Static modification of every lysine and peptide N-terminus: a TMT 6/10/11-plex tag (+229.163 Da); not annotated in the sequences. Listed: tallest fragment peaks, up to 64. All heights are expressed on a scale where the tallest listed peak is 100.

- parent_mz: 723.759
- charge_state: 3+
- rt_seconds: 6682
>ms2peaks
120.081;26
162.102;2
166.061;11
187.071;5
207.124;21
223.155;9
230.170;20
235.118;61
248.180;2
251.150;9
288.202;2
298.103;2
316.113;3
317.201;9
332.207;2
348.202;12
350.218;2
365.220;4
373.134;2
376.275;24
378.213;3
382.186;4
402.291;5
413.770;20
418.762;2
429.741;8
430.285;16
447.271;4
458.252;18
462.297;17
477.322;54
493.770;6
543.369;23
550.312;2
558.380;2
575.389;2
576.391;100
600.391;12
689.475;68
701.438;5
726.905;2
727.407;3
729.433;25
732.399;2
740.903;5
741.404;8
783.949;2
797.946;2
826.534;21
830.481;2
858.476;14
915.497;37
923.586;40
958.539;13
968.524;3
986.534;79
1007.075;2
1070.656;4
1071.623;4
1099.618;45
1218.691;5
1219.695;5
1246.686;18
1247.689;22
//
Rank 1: SILGEEGALFPHIVTK (0.99)
Matched intensity: 92%
Bond coverage: 15 of 15
Interpreted peaks: 376.275 [y1], 477.322 [y2], 576.391 [y3], 689.475 [y4], 826.534 [y5], 413.770 [y5 2+], 923.586 [y6], 462.297 [y6 2+], 1070.656 [y7], 317.201 [b1], 430.285 [b2], 543.369 [b3], 600.391 [b4], 729.433 [b5], 858.476 [b6], 915.497 [b7], 986.534 [b8], 1099.618 [b9], 1246.686 [b10], 740.903 [b12 2+], 558.380 [y3-H2O], 968.524 [b8-H2O], 402.291 [a2], 701.438 [a5], 830.481 [a6], 958.539 [a8], 1071.623 [a9], 1218.691 [a10], 187.071 [internal GE], 207.124 [internal PH-CO], 223.155 [internal HI-CO], 235.118 [internal PH], 251.150 [internal HI], 298.103 [internal GEE-H2O], 316.113 [internal GEE], 348.202 [internal PHI], 350.218 [internal HIV], 373.134 [internal GEEG], 382.186 [internal FPH], 447.271 [internal PHIV], 120.081 [F immonium], 230.170 [whole tag], 741.404 [b12 2+ M+1], 1219.695 [a10 M+1], 1247.689 [b10 M+1]

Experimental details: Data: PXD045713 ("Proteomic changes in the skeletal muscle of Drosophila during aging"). The origin of the sample is Drosophila melanogaster. Sample details: run type: fraction series; strain: w1118; material: thorax (skeletal muscle), male; mixed conditions: age 1 week and 8 weeks; fraction: 3. The sample was digested using trypsin. Fragmentation by HCD; spectra measured on Orbitrap Fusion.